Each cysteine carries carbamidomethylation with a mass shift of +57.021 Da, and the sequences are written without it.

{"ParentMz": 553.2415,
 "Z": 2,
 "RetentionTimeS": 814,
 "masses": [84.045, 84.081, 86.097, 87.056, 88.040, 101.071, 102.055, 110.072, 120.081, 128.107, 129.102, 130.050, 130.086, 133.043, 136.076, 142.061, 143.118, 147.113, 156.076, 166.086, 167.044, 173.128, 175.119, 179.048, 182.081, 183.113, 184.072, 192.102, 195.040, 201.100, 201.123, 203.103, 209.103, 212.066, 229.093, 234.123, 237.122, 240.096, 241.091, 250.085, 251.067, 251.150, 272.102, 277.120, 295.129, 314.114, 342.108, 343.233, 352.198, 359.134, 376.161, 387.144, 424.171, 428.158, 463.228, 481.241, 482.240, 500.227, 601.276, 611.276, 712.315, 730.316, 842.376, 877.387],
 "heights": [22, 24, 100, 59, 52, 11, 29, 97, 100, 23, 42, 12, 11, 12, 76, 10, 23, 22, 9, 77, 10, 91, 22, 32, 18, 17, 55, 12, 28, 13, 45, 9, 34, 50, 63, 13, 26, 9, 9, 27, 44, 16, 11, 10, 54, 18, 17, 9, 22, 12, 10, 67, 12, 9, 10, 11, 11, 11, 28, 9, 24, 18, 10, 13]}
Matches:
  NNFETLHAC, probability 0.99
PTMs: only the fixed ones; Formula: C46H68N14O16S; Calculated monoisotopic mass: 1104.4658 Da; Matched intensity: 43%; Bond coverage: 7 of 8; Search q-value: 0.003; Observed mass: 1104.468 Da; Termini: one end was not made by the enzyme; Residues whose order the peaks leave open: none
Ions assigned:
84.045: E-18 immonium
86.097: L/I immonium
87.056: a1
102.055: E immonium
110.072: H immonium
120.081: F immonium
133.043: C(cam) immonium
179.048: y1
201.100: a2
212.066: b2-17
229.093: b2
250.085: y2
352.198: internal-TLH
359.134: b3-17
376.161: b3
387.144: y3
481.241: internal-ETLH
500.227: y4
601.276: y5
730.316: y6
877.387: y7

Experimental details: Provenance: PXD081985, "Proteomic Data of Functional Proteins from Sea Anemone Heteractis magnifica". enzyme=trypsin. Instrument: Q Exactive (fragmentation by HCD).